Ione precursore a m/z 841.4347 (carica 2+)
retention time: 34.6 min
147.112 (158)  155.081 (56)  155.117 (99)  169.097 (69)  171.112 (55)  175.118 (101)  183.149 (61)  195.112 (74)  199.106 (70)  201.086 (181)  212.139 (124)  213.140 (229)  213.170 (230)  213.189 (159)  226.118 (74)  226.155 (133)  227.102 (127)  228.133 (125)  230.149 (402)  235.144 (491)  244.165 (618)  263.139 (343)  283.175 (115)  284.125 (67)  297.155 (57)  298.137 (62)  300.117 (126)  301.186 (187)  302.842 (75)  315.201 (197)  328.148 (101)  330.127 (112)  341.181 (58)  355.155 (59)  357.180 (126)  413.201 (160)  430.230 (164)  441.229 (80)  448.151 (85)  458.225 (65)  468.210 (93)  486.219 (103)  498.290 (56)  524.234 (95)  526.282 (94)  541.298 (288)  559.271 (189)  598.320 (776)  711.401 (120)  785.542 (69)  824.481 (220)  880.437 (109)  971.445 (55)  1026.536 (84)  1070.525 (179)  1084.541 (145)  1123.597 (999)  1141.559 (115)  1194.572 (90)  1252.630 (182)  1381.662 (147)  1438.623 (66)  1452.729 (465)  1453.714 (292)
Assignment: TKAEEPSDLIGPEAPK
Est. probability: 99%
Also possible: none close
Chemical formula: C73H120N18O27 | Matched intensity: 65% | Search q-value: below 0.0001 | Species: Homo sapiens | Precursor neutral mass: 1680.855 Da | Stretches of unproven order: T1-K2, S7-D8, P12-E13
Peak identities: 147.112 y1, 155.081 internal-GP, 169.097 internal-AP, 171.112 internal-IG, 199.106 internal-EP-CO, 201.086 internal-AE, 212.139 b2-H2O, 226.155 y2-H2O, 227.102 internal-EP, 230.149 b2, 244.165 y2, 283.175 b3-H2O, 284.125 internal-GPE, 298.137 internal-PEA, 300.117 internal-PSD, 301.186 b3, 315.201 y3, 330.127 internal-AEE, 413.201 b4-NH3, 430.230 b4, 458.225 internal-KAEE, 526.282 internal-PSDLI, 541.298 y5, 559.271 b5, 598.320 y6, 711.401 y7, 824.481 y8, 1026.536 y10, 1084.541 b10, 1123.597 y11, 1141.559 b11, 1252.630 y12, 1381.662 y13, 1452.729 y14

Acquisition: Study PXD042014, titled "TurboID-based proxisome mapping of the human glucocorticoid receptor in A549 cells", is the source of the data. Organism: Homo sapiens. Experimental condition: strain: A549; material: cells; extract: streptavidin pull-down of biotinylated proteins. Digestion protease: trypsin. Setup: Q Exactive HF, HCD.